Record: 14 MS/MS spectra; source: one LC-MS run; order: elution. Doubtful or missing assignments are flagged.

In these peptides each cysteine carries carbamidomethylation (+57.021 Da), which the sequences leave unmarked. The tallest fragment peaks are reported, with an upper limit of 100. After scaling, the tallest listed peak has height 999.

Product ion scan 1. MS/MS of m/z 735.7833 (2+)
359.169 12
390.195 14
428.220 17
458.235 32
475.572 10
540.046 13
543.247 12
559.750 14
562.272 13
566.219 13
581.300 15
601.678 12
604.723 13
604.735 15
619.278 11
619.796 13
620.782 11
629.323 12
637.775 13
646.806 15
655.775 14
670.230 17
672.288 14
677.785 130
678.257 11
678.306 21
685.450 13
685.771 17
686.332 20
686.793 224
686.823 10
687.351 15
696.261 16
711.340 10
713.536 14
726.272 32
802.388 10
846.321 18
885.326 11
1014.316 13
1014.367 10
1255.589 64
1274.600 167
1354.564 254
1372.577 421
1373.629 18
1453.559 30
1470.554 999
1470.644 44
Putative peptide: DSRVS(ph)TSSQES(ph)K
Match probability: 50%
Other contenders: DSRVS(ph)TSS(ph)QESK, probability 20%; DSRVS(ph)TS(ph)SQESK, probability 10%; anything else, probability 20%
Too few site-determining ions to place the modification firmly.
Precursor neutral mass: 1469.552 Da
Peak assignments (top candidate): 1470.554 = precursor, 686.793 = precursor-H3PO4^2, 726.272 = b6, 458.235 = b4, 846.321 = y7, 359.169 = b3, 678.257 = y11^2

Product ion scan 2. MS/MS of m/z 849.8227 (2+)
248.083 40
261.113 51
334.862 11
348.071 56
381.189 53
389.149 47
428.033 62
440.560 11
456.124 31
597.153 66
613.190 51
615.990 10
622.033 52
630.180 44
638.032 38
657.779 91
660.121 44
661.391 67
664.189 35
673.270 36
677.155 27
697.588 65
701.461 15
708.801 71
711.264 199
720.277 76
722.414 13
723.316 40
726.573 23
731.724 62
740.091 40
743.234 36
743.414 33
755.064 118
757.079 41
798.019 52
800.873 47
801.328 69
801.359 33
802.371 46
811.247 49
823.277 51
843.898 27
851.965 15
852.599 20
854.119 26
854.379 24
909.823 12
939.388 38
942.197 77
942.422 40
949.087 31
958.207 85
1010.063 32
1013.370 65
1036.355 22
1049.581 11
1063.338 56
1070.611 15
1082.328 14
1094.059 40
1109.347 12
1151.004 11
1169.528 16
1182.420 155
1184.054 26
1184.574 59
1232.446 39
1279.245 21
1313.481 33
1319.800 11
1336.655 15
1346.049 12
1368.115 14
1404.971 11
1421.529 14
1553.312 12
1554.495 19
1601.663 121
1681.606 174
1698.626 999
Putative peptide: MEQQY(ph)ESSSDGTEK
Match probability: 90%
Other contenders: none in contention
Source protein: Transcriptional regulator ATRX (ATRX, P46100)
Precursor neutral mass: 1697.631 Da
Peak assignments: 1698.626 = precursor, 711.264 = y12-NH3^2, 1182.420 = y10, 1063.338 = b8, 389.149 = b3, 723.316 = y7, 939.388 = y9

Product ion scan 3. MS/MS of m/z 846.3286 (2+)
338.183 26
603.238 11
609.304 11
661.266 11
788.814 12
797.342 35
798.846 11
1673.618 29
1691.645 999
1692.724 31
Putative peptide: DQENHY(ph)TDRDYR
Match probability: 75%
Other contenders: DQENHYT(ph)DRDYR, probability 10%
Too few site-determining ions to place the modification firmly.
Source protein: Nuclear speckle splicing regulatory protein 1 (NSRP1, Q9H0G5)
Precursor neutral mass: 1690.643 Da
Peak assignments (top candidate): 1691.645 = precursor, 797.342 = precursor-H3PO4^2, 338.183 = y2, 788.814 = y11^2, 609.304 = y4, 603.238 = y8^2

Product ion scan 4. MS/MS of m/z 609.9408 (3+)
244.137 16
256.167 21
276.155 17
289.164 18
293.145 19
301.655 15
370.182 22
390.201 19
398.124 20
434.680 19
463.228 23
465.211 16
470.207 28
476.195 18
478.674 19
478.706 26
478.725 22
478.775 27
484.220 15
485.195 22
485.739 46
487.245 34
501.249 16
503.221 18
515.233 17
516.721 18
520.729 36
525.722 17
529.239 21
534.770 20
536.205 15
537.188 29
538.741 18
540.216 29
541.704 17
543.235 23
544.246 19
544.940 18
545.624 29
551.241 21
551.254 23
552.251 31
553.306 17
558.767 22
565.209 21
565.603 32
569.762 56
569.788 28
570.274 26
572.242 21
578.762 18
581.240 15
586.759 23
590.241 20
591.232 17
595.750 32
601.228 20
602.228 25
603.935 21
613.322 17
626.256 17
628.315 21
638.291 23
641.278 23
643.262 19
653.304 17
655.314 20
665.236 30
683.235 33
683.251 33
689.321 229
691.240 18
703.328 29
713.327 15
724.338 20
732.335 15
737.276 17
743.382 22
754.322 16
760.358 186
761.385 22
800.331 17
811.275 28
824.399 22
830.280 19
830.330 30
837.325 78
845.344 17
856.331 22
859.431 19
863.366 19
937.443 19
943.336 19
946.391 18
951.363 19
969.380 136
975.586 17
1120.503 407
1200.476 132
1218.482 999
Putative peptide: RQSSGS(ph)ATNVASTPDNR
Match probability: 30%
Other contenders: RQSS(ph)GSATNVASTPDNR, probability 30%; RQS(ph)SGSATNVASTPDNR, probability 30%
Too few site-determining ions to place the modification firmly.
Source protein: CLIP-associating protein 1 (CLASP1, Q7Z460)
Precursor neutral mass: 1826.801 Da
Peak assignments (top candidate): 689.321 = y6, 760.358 = y7, 969.380 = b9, 837.325 = b8-H2O, 485.739 = b10-H3PO4^2, 487.245 = y9^2, 683.251 = b6, 665.236 = b6-H2O, 485.195 = b9^2, 478.725 = y9-NH3^2, 603.935 = precursor-H2O^3, 529.239 = y10-NH3^2, 293.145 = b6-H3PO4^2, 951.363 = b9-H2O, 859.431 = y8, 289.164 = y2, 476.195 = b9-H2O^2, 525.722 = b10-H2O^2, 737.276 = b7-NH3, 501.249 = y4, 484.220 = y4-NH3

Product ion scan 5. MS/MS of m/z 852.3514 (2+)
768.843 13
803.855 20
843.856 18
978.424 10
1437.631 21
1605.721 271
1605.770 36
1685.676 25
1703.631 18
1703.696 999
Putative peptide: S(ph)VSGTDVQEECREK
Match probability: 60%
Other contenders: anything else, probability 40%
Precursor neutral mass: 1702.688 Da
Peak assignments: 1703.696 = precursor, 1437.631 = y12, 768.843 = y13^2, 978.424 = y7

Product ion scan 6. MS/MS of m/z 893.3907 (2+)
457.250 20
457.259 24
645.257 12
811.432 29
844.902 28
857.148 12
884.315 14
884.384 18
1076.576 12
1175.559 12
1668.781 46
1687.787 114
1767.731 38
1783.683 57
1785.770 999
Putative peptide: RNSSS(ph)PVS(ph)PASVPGQR
Match probability: 30%
Other contenders: RNSS(ph)SPVS(ph)PASVPGQR, probability 10%; RNS(ph)SSPVS(ph)PASVPGQR, probability 5%; anything else, probability 55%
Too few site-determining ions to place the modification firmly.
Precursor neutral mass: 1784.767 Da
Peak assignments (top candidate): 1785.770 = precursor, 811.432 = y8, 457.250 = y4, 884.384 = precursor-H2O^2, 1076.576 = y11-H3PO4

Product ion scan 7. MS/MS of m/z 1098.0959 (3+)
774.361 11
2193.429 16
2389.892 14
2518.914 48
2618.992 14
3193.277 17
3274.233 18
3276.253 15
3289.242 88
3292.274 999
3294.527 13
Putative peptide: TEDESLVENNDNIDETEGS(ph)EEDDKENDK
Match probability: 40%
Other contenders: TEDESLVENNDNIDET(ph)EGSEEDDKENDK, probability 15%; anything else, probability 45%
Too few site-determining ions to place the modification firmly.
Precursor neutral mass: 3291.266 Da
Peak assignments (top candidate): 3292.274 = precursor, 2518.914 = y21, 2389.892 = y20, 774.361 = b7

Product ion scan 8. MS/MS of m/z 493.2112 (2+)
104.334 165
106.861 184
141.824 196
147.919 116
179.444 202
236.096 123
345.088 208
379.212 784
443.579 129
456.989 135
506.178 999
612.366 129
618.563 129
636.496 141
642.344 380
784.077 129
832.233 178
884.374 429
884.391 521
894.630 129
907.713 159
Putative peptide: TY(ph)YVFGR
Match probability: 80%
Other contenders: anything else, probability 20%
Precursor neutral mass: 984.408 Da
Peak assignments: 379.212 = y3, 884.374 = y6, 345.088 = b2

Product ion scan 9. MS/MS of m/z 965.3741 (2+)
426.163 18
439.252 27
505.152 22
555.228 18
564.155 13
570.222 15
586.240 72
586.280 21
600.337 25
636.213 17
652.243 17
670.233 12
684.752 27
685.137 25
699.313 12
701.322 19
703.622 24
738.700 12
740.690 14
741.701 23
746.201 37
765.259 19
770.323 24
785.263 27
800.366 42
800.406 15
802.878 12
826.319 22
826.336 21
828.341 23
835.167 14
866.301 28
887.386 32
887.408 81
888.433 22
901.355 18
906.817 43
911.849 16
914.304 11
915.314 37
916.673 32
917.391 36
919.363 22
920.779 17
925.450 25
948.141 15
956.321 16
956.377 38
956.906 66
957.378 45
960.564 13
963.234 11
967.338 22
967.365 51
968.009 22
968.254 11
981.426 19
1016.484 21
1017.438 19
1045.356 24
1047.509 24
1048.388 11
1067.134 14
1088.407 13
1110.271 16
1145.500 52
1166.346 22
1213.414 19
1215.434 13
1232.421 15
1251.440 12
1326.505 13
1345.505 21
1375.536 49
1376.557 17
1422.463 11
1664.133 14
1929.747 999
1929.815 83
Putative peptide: YDFEDDEESTIY(ph)APR
Match probability: 99%
Other contenders: none in contention
Source protein: F-box only protein 38 (FBXO38, Q6PIJ6)
Precursor neutral mass: 1928.734 Da
Peak assignments: 1929.747 = precursor, 887.408 = y7, 586.240 = y4, 1145.500 = y9, 1375.536 = y11, 800.366 = y6, 956.377 = precursor-H2O^2, 785.263 = b6, 826.336 = y13^2, 1213.414 = b10-H2O, 426.163 = b3, 1326.505 = b11-H2O, 699.313 = y5, 670.233 = b5, 914.304 = b7

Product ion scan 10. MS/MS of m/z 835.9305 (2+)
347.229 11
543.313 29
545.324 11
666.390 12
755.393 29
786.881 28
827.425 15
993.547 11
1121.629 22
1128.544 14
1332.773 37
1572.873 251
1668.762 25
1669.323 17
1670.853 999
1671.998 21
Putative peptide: TAS(ph)PLPLRPDAPVEK
Match probability: 75%
Other contenders: T(ph)ASPLPLRPDAPVEK, probability 10%
Too few site-determining ions to place the modification firmly.
Source protein: Chromodomain-helicase-DNA-binding protein 8 (CHD8, Q9HCK8)
Precursor neutral mass: 1669.846 Da
Peak assignments (top candidate): 1670.853 = precursor, 543.313 = y5, 755.393 = y7, 1121.629 = y10, 1128.544 = b10, 666.390 = y12^2

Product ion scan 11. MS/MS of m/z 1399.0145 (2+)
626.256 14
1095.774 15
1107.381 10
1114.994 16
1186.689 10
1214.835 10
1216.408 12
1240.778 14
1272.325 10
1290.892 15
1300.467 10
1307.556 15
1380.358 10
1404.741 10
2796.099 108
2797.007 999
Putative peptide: GAYGGGYGGYDDYNGYNDGYGFGS(ph)DR
Match probability: 15%
Other contenders: GAYGGGYGGYDDYNGYNDGY(ph)GFGSDR, probability 10%; GAYGGGYGGY(ph)DDYNGYNDGYGFGSDR, probability 10%; GAYGGGYGGYDDYNGY(ph)NDGYGFGSDR, probability 10%; anything else, probability 55%
Too few site-determining ions to place the modification firmly.
Precursor neutral mass: 2796.014 Da
Peak assignments (top candidate): 2797.007 = precursor, 626.256 = b7, 1216.408 = y22-NH3^2

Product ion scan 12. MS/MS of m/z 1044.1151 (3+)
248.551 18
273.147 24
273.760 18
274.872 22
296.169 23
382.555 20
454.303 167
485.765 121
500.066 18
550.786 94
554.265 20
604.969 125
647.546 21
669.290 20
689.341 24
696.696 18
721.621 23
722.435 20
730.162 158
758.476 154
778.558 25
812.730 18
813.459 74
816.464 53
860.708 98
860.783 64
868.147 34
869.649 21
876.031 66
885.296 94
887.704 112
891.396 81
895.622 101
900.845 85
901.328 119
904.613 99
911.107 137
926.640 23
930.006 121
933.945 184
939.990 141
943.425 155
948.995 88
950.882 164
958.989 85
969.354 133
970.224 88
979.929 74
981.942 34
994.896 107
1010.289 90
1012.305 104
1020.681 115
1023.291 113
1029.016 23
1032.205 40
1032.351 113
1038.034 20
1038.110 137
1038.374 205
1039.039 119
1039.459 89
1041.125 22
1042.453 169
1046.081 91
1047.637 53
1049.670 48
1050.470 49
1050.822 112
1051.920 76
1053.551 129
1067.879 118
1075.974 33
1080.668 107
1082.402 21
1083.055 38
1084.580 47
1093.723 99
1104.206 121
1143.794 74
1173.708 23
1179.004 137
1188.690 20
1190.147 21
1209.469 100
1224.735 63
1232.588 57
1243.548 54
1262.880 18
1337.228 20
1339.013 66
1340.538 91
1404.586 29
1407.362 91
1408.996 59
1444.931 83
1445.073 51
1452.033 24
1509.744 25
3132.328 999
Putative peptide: TREEEEDSTIEAS(ph)DQVSDDTVEMPLPK
Match probability: 25%
Other contenders: TREEEEDS(ph)TIEASDQVSDDTVEMPLPK, probability 10%; T(ph)REEEEDSTIEASDQVSDDTVEMPLPK, probability 10%; TREEEEDSTIEASDQVS(ph)DDTVEMPLPK, probability 10%; anything else, probability 45%
Too few site-determining ions to place the modification firmly.
Precursor neutral mass: 3129.323 Da
Peak assignments (top candidate): 454.303 = y4, 1038.110 = precursor-H2O^3, 1179.004 = y21^2, 900.845 = b15^2, 813.459 = y7, 1339.013 = b23^2, 1243.548 = y22^2

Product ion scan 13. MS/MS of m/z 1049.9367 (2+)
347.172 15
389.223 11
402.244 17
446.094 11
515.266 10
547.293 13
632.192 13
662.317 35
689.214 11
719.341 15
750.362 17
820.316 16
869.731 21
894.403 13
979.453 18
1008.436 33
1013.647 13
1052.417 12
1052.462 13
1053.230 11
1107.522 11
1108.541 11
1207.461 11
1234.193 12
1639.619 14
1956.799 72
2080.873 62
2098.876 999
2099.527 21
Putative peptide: AAFGISDS(ph)YVDGSSFDPQR
Match probability: 70%
Other contenders: AAFGISDSY(ph)VDGSSFDPQR, probability 15%; AAFGIS(ph)DSYVDGSSFDPQR, probability 5%
Too few site-determining ions to place the modification firmly.
Source protein: Serine/arginine repetitive matrix protein 2 (SRRM2, Q9UQ35)
Precursor neutral mass: 2097.859 Da
Peak assignments (top candidate): 2098.876 = precursor, 1956.799 = y17, 662.317 = b7, 1008.436 = y9, 820.316 = y14^2, 347.172 = b4, 1639.619 = y14, 894.403 = b9-H3PO4, 547.293 = b6, 1107.522 = y10, 515.266 = y4

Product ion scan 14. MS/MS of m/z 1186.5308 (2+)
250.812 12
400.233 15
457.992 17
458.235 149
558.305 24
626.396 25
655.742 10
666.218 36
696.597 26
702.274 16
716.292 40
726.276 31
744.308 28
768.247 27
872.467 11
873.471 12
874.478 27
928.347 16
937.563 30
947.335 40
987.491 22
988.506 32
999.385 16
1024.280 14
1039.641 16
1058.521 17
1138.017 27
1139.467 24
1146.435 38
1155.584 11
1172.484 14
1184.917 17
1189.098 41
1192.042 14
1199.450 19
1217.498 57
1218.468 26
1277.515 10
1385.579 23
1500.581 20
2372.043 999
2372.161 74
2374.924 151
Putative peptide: SAY(ph)QTIDSAEAPADPFAVPEGR
Match probability: 90%
Other contenders: none in contention
Source protein: Type-1 angiotensin II receptor-associated protein (AGTRAP, Q6RW13)
Precursor neutral mass: 2371.047 Da
Peak assignments: 2372.043 = precursor, 458.235 = y4, 1146.435 = b10, 726.276 = b6-H2O, 744.308 = b6, 1385.579 = b13, 987.491 = y9, 1500.581 = b14, 1199.450 = b11-H2O, 1058.521 = y10, 999.385 = b9-H2O, 928.347 = b8-H2O, 873.471 = y8+i, 872.467 = y8, 1155.584 = y11

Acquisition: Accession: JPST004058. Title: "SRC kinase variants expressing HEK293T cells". Species of origin: Homo sapiens. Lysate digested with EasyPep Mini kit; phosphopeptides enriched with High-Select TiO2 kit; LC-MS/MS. Sample details: strain: HEK293T; material: cell lysate; extract: TiO2 phosphopeptide enrichment. Enzymatic digestion was performed using trypsin.